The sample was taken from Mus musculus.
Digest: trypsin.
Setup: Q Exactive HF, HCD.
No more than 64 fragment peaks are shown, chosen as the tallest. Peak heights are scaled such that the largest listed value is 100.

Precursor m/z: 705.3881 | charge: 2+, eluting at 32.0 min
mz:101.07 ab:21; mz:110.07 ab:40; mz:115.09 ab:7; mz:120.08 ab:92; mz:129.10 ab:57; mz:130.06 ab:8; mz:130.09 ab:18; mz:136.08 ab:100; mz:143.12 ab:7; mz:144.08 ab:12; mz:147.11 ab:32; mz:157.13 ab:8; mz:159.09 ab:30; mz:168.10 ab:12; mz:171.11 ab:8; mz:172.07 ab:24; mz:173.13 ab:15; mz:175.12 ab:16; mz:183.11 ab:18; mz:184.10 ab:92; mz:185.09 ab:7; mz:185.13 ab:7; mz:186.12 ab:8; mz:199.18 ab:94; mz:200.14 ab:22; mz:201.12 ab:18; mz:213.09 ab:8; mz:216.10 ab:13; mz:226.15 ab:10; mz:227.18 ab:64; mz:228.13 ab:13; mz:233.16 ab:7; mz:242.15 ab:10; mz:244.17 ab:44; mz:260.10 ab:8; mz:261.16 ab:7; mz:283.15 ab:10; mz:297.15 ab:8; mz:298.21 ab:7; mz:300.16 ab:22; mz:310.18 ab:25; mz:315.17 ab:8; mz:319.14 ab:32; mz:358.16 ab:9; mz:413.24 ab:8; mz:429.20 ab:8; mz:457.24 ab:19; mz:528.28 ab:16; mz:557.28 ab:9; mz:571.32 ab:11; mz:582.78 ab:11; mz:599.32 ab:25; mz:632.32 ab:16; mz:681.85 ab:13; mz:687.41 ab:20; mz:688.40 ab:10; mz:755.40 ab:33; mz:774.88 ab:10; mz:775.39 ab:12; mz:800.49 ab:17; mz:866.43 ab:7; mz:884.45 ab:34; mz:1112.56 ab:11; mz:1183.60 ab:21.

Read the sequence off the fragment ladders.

The neutral mass of the precursor (m/z 705.3881, 2+) is 1408.762 Da.

Start at 19.018 (water plus a proton) and follow the y series from the C-terminus:
y1 147.11: +128.09 = K
y2 310.18: +163.07 = Y
y3 457.24: +147.06 = F
y4 528.28: +71.04 = A
y5 599.32: +71.04 = A
y7 755.40: +156.08 = a mass that would fit G + V
y8 884.45: +129.05 = E
y ion 1112.56: +228.11 = a mass that would fit D + L/I, or E + V, or M + P
y ion 1183.60: +71.04 = A
Spacing between the final y ion and MH+: 226.17 = maybe L/I + L/I

b ions: N-terminus first, starting mass one proton (1.007):
b2 227.18: +226.17 = maybe L/I + L/I
b3 298.21: +71.03 = A

Result: <226.17>A<228.11>E<156.08>AAFYK, incomplete where a mass is shown.

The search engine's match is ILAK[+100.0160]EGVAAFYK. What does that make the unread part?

- IL: calculated 226.168, observed 226.17
- K[+100.0160]: calculated 228.111, observed 228.11
- GV: calculated 156.090, observed 156.08
Whole peptide: calculated 1408.760 Da, measured 1408.762.

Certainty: confident
Fragment assignments: [(120.08, "immonium F"), (129.10, "y1-H2O"), (130.09, "y1-NH3"), (136.08, "immonium Y"), (143.12, "internal-VA-CO"), (147.11, "y1"), (157.13, "internal-LA-CO"), (171.11, "internal-VA"), (185.13, "internal-LA"), (199.18, "a2"), (227.18, "b2"), (228.13, "internal-GVA"), (242.15, "internal-VAA"), (298.21, "b3"), (300.16, "internal-AK[+100.0160]"), (310.18, "y2"), (358.16, "internal-K[+100.0160]E"), (413.24, "internal-LAK[+100.0160]"), (429.20, "internal-AK[+100.0160]E"), (457.24, "y3"), (528.28, "y4"), (599.32, "y5"), (755.40, "y7"), (866.43, "y8-H2O"), (884.45, "y8"), (1112.56, "y9"), (1183.60, "y10")]